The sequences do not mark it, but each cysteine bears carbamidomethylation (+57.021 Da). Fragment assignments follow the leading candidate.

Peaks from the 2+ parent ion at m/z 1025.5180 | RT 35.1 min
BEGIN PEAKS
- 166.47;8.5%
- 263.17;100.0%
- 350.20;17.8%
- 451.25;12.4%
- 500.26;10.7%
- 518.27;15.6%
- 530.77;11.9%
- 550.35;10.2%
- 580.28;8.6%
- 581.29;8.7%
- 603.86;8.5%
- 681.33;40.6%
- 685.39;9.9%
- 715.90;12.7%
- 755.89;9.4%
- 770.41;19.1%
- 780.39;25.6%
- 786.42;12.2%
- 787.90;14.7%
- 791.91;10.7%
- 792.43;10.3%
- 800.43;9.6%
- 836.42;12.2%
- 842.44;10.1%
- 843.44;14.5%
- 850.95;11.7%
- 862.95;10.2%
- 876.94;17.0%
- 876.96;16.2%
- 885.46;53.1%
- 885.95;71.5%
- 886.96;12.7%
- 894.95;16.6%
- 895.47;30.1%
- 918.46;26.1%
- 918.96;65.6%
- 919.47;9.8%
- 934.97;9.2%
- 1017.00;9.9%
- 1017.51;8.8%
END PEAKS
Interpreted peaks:
* 263.17 = y2
* 350.20 = y3
* 451.25 = y4
* 580.28 = y5
* 681.33 = y6
* 685.39 = b12^2
* 755.89 = y13^2
* 780.39 = y7
* 786.42 = b7
* 800.43 = b14^2
* 850.95 = b15^2
* 918.46 = y16^2
Likeliest peptide: TLPLDVM(ox)KNEIVTETSPF (99%)
Mods: oxidation on M7
Theoretical neutral mass: 2049.0340 Da
Mass error: -6.1 ppm
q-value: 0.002
Taxon: Homo sapiens
Observed mass: 2049.021 Da

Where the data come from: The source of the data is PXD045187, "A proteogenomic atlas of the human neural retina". Species: Homo sapiens. Proteolysis: chymotrypsin. Tandem mass spectra were obtained on timsTOF Pro 2. MS2 resolution: low (0.5 m/z tolerance).